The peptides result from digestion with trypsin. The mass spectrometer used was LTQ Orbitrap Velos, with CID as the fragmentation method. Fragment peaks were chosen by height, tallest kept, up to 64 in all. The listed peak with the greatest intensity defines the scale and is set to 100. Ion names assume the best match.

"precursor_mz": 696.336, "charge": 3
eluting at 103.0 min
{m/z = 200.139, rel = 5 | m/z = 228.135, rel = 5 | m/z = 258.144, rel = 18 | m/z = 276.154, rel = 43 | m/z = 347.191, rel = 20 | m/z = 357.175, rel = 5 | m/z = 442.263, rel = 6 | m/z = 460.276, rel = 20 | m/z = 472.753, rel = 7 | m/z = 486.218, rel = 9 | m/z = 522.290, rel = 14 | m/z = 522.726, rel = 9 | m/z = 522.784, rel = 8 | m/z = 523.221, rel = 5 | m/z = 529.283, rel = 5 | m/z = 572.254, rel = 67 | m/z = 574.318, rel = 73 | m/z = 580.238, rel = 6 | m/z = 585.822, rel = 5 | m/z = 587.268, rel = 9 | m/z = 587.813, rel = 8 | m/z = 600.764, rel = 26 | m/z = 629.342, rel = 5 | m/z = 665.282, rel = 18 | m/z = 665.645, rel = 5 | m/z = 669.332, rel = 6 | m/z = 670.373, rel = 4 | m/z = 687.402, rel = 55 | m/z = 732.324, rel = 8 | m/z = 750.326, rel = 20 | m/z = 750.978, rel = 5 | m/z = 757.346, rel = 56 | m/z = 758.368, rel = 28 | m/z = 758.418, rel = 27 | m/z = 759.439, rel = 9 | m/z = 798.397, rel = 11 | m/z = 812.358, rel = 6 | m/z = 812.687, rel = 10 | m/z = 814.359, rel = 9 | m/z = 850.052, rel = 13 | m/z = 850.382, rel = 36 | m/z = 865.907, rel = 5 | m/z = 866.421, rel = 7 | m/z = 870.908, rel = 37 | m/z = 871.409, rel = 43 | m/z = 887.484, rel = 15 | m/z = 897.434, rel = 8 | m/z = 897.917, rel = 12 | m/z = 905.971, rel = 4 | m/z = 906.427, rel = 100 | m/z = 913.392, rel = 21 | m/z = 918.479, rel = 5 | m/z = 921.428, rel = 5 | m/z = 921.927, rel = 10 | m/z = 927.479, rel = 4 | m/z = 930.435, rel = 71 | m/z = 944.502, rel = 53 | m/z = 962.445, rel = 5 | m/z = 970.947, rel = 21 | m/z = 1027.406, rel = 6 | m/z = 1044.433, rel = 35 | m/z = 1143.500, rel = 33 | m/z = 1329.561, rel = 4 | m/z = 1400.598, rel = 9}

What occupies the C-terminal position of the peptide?
That is lysine (K).

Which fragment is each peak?
276.154,y2
347.191,y3
460.276,y4
574.318,y5
687.402,y6
887.484,y8
944.502,y9
472.753,y9++
522.290,y10++
587.813,y11++
669.332,y12++
865.907,y15++
930.435,y16++
228.135,b2
357.175,b3
486.218,b4
587.268,b5
750.326,b6
913.392,b7
1044.433,b8
1143.500,b9
1329.561,b11
1400.598,b12
258.144,y2-H2O
442.263,y4-H2O
670.373,y6-NH3
927.479,y9-NH3
921.428,y16-H2O++
921.927,y16-NH3++
732.324,b6-H2O
1027.406,b8-NH3
200.139,a2

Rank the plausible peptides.
NIEETYYMVGEALNLAEK [99%]

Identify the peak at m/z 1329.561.
m/z 1329.561: b11, the first 11 residues (NIEETYYMVGE), charge 1+.